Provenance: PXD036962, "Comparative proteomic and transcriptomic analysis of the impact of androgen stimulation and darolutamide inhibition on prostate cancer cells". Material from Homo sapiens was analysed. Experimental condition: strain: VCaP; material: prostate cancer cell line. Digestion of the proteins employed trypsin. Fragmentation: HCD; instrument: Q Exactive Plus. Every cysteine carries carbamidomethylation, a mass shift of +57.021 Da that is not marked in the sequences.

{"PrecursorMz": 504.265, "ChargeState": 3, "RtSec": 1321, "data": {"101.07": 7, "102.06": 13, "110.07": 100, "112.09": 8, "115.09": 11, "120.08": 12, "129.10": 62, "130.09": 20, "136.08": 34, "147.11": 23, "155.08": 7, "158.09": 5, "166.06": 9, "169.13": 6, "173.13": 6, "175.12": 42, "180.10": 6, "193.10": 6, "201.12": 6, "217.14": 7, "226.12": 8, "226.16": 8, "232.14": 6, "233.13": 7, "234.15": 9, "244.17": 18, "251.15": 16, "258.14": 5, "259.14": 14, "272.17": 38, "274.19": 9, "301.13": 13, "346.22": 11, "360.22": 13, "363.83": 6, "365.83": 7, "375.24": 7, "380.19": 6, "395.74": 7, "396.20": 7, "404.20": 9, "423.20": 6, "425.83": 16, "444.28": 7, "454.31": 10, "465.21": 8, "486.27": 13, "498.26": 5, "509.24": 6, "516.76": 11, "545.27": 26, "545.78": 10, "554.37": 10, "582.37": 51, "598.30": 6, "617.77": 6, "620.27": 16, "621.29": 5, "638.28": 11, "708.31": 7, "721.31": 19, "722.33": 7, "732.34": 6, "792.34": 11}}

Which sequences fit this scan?
RLLAQHATSECPK
Match probability: 99%

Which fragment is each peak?
101.07 [imm(Q)]; 102.06 [imm(E)]; 110.07 [imm(H)]; 112.09 [imm(R-NH3)]; 129.10 [y1-H2O]; 130.09 [y1-NH3]; 147.11 [y1]; 226.16 [y2-H2O]; 244.17 [y2]; 360.22 [b6^2+]; 395.74 [b7^2+]; 404.20 [y3]; 454.31 [b4]; 465.21 [y8^2+]; 498.26 [precursor-H2O^3+]; 545.78 [b10-NH3^2+]; 554.37 [a5]; 582.37 [b5]; 620.27 [y5]; 621.29 [y11^2+]; 721.31 [y6]; 792.34 [y7]

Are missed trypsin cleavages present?
The peptide has 1, after R1.

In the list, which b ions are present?
b4, b5, b6 and b7.

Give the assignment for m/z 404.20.
m/z 404.20 is identified as y3, representing the last 3 residues (CPK), charge 1+.